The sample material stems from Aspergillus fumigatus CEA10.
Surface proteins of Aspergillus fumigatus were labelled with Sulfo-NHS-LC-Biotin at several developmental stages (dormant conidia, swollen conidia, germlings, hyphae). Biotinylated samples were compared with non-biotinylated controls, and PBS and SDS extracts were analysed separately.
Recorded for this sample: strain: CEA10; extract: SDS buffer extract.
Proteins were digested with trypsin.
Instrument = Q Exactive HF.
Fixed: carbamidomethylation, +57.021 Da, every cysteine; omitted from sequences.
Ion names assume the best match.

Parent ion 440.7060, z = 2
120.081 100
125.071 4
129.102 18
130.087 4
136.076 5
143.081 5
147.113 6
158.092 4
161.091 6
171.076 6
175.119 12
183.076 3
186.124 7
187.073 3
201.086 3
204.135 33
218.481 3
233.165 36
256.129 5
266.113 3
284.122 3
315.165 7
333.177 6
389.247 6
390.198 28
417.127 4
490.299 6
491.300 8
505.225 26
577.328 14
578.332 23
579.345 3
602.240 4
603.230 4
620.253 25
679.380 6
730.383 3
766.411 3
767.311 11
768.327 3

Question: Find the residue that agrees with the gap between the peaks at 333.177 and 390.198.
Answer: That is a gap of 57.021, so it matches glycine (G) (residue mass 57.021).

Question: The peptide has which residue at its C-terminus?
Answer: That is lysine (K).

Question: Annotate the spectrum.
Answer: 120.08 [imm. F] | 129.10 [y1-H2O] | 130.09 [y1-NH3] | 147.11 [y1] | 186.12 [y2-H2O] | 187.07 [internal GE] | 204.14 [y2] | 233.17 [a2] | 315.17 [y3-H2O] | 333.18 [y3] | 390.20 [y4] | 417.13 [internal DN[Deamidated]GE] | 505.23 [y5] | 602.24 [y6-H2O] | 603.23 [y6-NH3] | 620.25 [y6]

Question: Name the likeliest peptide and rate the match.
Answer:
* LFDN[Deamidated]GEGK (0.99)

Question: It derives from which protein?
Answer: Ser/Thr protein phosphatase family protein (KXV57_004312, A0A8H4MUL5), residues 209 to 216.

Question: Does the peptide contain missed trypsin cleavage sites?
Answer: Count: 0.

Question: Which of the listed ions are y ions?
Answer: y1, y2, y3, y4, y5 and y6.